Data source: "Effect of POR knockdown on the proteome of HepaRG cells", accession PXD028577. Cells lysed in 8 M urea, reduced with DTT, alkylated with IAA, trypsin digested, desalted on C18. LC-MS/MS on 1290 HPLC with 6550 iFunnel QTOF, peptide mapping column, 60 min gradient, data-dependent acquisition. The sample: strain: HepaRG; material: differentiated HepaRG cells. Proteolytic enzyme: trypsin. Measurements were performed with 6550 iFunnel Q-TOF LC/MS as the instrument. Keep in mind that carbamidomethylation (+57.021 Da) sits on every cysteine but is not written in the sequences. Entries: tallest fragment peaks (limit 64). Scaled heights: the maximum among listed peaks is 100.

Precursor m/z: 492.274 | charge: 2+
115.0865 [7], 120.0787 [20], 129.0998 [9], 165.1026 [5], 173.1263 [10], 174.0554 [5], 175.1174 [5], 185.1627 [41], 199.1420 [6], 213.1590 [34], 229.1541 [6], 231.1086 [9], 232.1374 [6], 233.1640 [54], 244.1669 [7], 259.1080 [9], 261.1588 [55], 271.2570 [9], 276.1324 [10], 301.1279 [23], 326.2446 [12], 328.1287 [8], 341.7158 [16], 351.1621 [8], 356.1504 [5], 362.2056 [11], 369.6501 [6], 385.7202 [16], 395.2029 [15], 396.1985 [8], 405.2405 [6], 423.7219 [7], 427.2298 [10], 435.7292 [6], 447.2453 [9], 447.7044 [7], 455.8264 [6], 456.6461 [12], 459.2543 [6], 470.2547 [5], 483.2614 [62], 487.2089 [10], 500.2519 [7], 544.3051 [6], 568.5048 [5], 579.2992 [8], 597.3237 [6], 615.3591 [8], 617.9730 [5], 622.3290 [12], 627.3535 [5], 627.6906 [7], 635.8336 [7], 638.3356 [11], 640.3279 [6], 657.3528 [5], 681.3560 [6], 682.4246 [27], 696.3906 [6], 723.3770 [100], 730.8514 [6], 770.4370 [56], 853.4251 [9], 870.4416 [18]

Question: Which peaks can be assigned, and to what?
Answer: F immonium = 120.0787 | y(1) = 175.1174 | y(2) = 232.1374 | a(2) = 233.1640 | b(2) = 261.1588 | b(3) = 362.2056 | y(3) = 395.2029 | y(7)²⁺ = 435.7292 | precursor-H2O²⁺ = 483.2614 | y(5) = 622.3290 | y(6) = 723.3770 | y(7)-NH3 = 853.4251 | y(7) = 870.4416

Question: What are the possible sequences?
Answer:
1. IFTNLYGR (90%)